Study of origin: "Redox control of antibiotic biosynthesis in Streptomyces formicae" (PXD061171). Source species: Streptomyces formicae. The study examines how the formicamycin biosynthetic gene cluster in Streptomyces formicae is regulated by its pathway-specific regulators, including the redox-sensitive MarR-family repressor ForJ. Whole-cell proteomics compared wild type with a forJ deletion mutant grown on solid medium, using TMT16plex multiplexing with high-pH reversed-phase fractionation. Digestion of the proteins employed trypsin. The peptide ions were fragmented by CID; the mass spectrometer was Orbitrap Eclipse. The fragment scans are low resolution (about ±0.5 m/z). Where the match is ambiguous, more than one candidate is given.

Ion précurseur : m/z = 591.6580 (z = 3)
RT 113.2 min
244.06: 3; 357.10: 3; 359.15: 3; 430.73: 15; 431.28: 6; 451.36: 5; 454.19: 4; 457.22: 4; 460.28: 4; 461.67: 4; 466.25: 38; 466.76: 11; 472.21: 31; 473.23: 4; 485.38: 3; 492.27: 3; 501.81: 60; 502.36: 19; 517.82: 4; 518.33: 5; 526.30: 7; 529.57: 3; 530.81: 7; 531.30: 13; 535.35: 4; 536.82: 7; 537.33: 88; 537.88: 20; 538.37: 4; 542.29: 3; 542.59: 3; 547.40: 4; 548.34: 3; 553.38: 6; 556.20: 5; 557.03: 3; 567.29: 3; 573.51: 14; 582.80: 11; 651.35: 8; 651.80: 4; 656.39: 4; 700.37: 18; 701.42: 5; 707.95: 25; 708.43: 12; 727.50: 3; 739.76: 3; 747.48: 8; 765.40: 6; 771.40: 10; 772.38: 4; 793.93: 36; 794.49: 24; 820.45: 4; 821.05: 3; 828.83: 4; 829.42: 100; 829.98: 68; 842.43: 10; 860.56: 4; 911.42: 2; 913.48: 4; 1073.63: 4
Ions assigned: 244.06 -> y3+, 359.15 -> y4+, 472.21 -> y5+, 700.37 -> y7+, 771.40 -> y8+, 842.43 -> y9+, 913.48 -> y10+, 747.48 -> b4+, 860.56 -> b5+, 430.73 -> b5++, 466.25 -> b6++, 501.81 -> b7++, 1073.63 -> b8+, 537.33 -> b8++, 651.35 -> b10++, 707.95 -> b11++, 765.40 -> b12++, 793.93 -> b13++, 829.42 -> b14++, 473.23 -> y5+ isotope, 701.42 -> y7+ isotope, 772.38 -> y8+ isotope
Possible peptides:
#1 [TMTpro]-ALEEIAAALDLDGAP - 90%
Modifications: a TMTpro tag on the N-terminus
Precursor mass error: -0.4 ppm
Backbone bonds with an ion: 10 of 14
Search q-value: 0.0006
Species: Streptomyces formicae
Neutral mass: 1771.952 Da
Specificity: one end was not made by the enzyme
Order taken from the database: A1-E4, L9-D10